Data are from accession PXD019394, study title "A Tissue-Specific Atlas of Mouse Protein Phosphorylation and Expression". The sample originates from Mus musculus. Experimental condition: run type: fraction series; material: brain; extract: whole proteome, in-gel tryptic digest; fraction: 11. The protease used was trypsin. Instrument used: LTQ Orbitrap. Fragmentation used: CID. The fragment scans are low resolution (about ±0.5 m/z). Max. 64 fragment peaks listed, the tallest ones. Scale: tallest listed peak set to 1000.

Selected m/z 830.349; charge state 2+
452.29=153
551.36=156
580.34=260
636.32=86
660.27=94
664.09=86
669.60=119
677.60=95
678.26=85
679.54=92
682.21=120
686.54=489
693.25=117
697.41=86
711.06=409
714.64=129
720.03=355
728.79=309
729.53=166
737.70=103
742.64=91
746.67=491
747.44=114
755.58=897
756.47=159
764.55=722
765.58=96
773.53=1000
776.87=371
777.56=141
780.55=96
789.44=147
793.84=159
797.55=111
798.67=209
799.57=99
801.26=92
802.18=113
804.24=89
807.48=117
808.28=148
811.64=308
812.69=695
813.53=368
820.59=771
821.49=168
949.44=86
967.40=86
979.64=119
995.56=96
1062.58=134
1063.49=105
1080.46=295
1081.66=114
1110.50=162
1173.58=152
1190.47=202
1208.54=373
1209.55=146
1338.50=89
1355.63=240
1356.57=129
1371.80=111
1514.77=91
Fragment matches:
* 452.29 = y4
* 580.34 = y5
* 660.27 = b6-H2O
* 664.09 = y11²⁺
* 678.26 = b6
* 693.25 = y6
* 737.70 = y12²⁺
* 764.55 = b13²⁺
* 789.44 = b7-H2O
* 807.48 = b7
* 949.44 = b8-H2O
* 967.40 = b8
* 1062.58 = b9-H2O
* 1080.46 = b9
* 1190.47 = b10-H2O
* 1208.54 = b10
* 1209.55 = b10 M+1
* 1338.50 = b11-NH3
* 1355.63 = b11
* 1356.57 = b11 M+1
ID: EGM[Oxidation]TKDEC[Carbamidomethyl]LQFTAN (secure, 99%)
Modifications: oxidation on M3 and carbamidomethylation on C8; Chemical formula: C67H106N18O27S2; Monoisotopic mass: 1658.6916 Da; Intensity explained: 26%; Source protein: Proteasome subunit beta type-6 (Psmb6, Q60692); Protein positions: 178-191; Protein's organism: Mus musculus; Observed mass: 1658.683 Da; Cleavage: one end was not made by the enzyme; Order not shown by the fragments: E1-G2, T4-D6, T12-A13